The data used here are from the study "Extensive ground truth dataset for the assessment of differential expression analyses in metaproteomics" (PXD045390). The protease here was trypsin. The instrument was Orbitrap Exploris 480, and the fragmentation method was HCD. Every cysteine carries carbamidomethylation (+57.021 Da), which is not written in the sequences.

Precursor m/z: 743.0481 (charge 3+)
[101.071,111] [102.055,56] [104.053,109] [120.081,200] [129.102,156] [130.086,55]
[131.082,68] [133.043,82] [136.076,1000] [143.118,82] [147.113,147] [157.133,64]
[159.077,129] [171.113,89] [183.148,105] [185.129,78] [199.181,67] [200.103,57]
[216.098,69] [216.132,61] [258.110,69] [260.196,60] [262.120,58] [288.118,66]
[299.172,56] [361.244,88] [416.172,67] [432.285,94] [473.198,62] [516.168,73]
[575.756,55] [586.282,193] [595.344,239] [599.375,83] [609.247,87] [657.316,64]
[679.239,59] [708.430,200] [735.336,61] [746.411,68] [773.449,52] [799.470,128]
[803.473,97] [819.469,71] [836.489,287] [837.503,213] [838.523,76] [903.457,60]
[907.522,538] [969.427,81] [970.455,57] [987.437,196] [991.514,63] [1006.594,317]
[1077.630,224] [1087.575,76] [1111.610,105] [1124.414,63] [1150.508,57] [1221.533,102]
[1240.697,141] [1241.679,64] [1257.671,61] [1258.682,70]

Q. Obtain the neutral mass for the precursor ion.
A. The m/z less the proton mass (1.00728), all multiplied by 3, is 2226.122 Da.

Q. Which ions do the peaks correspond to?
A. [(101.071, "Imm-Q"), (102.055, "Imm-E"), (129.102, "y1-H2O+"), (130.086, "y1-NH3+"), (131.082, "a2+"), (136.076, "Imm-Y"), (143.118, "int GI-CO"), (147.113, "y1+"), (157.133, "int IA-CO"), (159.077, "b2+"), (171.113, "int GI"), (185.129, "int IA"), (200.103, "int AQ"), (216.098, "int SQ"), (258.110, "int EQ"), (260.196, "y2+"), (288.118, "b3+"), (299.172, "int QGI"), (361.244, "y3+"), (416.172, "b4+"), (432.285, "y4+"), (473.198, "b5+"), (586.282, "b6+"), (595.344, "y5+"), (657.316, "b7+"), (708.430, "y6+"), (819.469, "y7-NH3+"), (836.489, "y7+"), (907.522, "y8+"), (969.427, "b10-H2O+"), (987.437, "b10+"), (1006.594, "y9+"), (1077.630, "y10+"), (1150.508, "b11+"), (1221.533, "b12+"), (1240.697, "y11+")]

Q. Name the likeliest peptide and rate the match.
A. SAEQGIADSQYAVAQIYATLK
Estimated probability: 99%